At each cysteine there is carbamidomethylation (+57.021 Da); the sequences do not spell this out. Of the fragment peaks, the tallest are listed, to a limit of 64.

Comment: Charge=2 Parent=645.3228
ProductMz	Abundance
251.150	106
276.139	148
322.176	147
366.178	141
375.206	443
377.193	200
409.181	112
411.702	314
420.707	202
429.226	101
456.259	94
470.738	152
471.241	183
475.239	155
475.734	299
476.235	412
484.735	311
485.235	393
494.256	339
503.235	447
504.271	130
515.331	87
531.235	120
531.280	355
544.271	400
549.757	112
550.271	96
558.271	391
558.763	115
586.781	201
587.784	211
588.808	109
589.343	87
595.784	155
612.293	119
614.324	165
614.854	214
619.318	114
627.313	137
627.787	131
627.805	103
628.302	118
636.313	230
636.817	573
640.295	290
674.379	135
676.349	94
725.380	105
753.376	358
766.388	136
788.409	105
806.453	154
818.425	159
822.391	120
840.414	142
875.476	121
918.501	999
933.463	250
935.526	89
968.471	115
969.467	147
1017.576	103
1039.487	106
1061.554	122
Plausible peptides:
1. HLDHHLSQFGV 99%
Monoisotopic mass: 1288.6313 Da
Bond coverage: 9 of 10
Precursor neutral mass: 1288.631 Da
Order not fixed by the main ion series: H1-L2
Assigned peaks: parent-NH3++ 636.817, b4+ 503.235, b9++ 558.271, b6+ 753.376, b7-H2O++ 411.702, b8++ 484.735, b8-H2O++ 475.734, b5+ 640.295, parent-H2O++ 636.313, b7++ 420.707, b10++ 586.781, b6++ 377.193, a4+ 475.239, y3+ 322.176, b7+ 840.414, b3+ 366.178, b7-H2O+ 822.391, b8+ 968.471, b9-NH3++ 549.757, b2+ 251.150, y9+ 1039.487, a6+ 725.380

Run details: Sample origin: Flavobacterium sp. F52. Sample conditions: strain: DSM2064 (UW101); material: whole cells; medium: minimal A medium with glucose. Proteolysis: trypsin. Instrument for these spectra: Orbitrap Fusion.